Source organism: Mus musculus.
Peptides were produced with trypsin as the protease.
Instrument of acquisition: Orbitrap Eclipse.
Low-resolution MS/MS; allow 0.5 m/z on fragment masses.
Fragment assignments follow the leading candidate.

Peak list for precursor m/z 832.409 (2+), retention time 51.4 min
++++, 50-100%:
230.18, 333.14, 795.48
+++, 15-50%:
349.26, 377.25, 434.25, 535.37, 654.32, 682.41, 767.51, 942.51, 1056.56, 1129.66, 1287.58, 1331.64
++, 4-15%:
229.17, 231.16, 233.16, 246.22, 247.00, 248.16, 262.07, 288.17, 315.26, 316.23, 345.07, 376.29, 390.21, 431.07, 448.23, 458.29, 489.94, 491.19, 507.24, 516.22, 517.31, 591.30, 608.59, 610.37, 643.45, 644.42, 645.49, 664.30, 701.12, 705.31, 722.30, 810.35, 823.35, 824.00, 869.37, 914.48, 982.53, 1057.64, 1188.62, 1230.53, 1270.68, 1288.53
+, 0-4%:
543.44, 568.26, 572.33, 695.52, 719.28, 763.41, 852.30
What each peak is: 246.22 y2, 333.14 y3, 448.23 y4, 722.30 y6, 869.37 y7, 982.53 y8, 1129.66 y9, 1230.53 y10, 1287.58 y11, 377.25 b1, 434.25 b2, 535.37 b3, 682.41 b4, 795.48 b5, 942.51 b6, 1056.56 b7, 1331.64 b9, 229.17 y2-NH3, 315.26 y3-H2O, 591.30 y5-NH3, 705.31 y6-NH3, 852.30 y7-NH3, 517.31 b3-H2O, 664.30 b4-H2O, 349.26 a1, 507.24 a3, 654.32 a4, 767.51 a5, 1188.62 a8, 823.35 prec-H2O^2+, 1057.64 b7 M+1, 1288.53 y11 M+1
Best match: [TMT6plex]-FGTFLFNC[Carbamidomethyl]DSAR, 0.99
Backbone bonds with an ion: 10 of 11 | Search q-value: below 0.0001 | Protein: Myotubularin (Mtm1, Q9Z2C5) | Protein positions: 475-486 | Taxon: Mus musculus